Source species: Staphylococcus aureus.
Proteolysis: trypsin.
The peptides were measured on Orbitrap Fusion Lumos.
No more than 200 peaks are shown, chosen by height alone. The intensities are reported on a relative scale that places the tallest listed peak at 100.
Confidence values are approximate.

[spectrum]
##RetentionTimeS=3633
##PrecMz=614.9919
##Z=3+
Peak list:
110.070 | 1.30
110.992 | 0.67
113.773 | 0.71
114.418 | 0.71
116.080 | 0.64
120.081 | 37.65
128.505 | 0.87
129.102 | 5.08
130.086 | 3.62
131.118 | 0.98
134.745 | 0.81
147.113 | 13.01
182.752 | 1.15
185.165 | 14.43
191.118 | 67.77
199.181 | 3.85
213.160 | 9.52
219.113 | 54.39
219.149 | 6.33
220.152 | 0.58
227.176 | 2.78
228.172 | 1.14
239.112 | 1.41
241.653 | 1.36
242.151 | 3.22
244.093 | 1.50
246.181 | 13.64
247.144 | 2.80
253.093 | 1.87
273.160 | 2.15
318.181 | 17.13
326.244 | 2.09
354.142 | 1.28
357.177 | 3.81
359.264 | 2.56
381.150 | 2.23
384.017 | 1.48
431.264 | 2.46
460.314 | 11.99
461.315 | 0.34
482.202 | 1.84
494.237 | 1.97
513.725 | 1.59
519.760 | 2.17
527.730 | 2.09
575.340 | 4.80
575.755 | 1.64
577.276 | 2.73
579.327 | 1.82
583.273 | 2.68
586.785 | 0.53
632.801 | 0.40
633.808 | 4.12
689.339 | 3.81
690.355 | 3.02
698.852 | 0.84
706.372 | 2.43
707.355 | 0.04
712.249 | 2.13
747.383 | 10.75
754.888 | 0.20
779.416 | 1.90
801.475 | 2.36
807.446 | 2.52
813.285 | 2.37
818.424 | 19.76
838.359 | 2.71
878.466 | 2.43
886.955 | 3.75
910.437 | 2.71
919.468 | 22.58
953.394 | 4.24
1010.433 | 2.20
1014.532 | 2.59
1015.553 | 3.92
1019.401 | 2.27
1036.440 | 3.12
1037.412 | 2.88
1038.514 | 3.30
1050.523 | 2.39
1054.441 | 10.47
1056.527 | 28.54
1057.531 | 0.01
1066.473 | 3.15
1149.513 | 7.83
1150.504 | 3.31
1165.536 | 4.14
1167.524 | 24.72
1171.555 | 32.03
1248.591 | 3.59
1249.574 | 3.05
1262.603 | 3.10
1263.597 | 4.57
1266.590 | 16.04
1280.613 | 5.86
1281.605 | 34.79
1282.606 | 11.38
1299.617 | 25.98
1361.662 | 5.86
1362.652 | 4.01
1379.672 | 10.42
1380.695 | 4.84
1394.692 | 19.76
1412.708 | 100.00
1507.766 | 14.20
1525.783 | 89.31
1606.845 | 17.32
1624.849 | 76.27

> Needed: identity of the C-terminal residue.
K, that is, lysine.

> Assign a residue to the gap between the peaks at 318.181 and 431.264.
The residue mass of leucine or isoleucine (L/I) is 113.084, which matches the gap of 113.083.

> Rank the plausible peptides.
1) AFVILQDHTAGDDTLVK (99%)

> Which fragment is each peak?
[(1412.708, "y13"), (1525.783, "y14"), (1624.849, "y15"), (191.118, "a2"), (219.113, "b2"), (120.081, "immonium F"), (1281.605, "y12-H2O"), (1171.555, "y11"), (1056.527, "y10"), (1299.617, "y12"), (919.468, "y9"), (818.424, "y8"), (1394.692, "y13-H2O"), (1606.845, "y15-H2O"), (318.181, "b3"), (185.165, "int. VI-CO"), (1507.766, "y14-H2O"), (246.181, "y2"), (147.113, "y1"), (460.314, "y4"), (1282.606, "y12-H2O 13C"), (747.383, "y7"), (213.160, "int. VI"), (219.149, "int. FV-CO"), (129.102, "y1-H2O"), (575.340, "y5"), (199.181, "int. IL-CO"), (357.177, "int. LQD"), (130.086, "y1-NH3"), (1038.514, "y10-H2O"), (242.151, "int. LQ"), (247.144, "int. FV"), (227.176, "int. IL"), (577.276, "y11-H2O 2+"), (359.264, "y3"), (431.264, "b4"), (381.150, "int. QDH"), (519.760, "y10-H2O 2+"), (326.244, "int. VIL"), (494.237, "int. LQDH"), (253.093, "int. DH"), (482.202, "int. QDHT"), (244.093, "int. QD"), (239.112, "int. HT"), (110.070, "immonium H"), (354.142, "int. DHT"), (228.172, "y2-H2O"), (220.152, "int. FV-CO 13C"), (461.315, "y4 13C"), (754.888, "y14-NH3 2+"), (1057.531, "y10 13C")]

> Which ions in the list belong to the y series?
y1, y2, y3, y4, y5, y7, y8, y9, y10, y11, y12, y13, y14 and y15.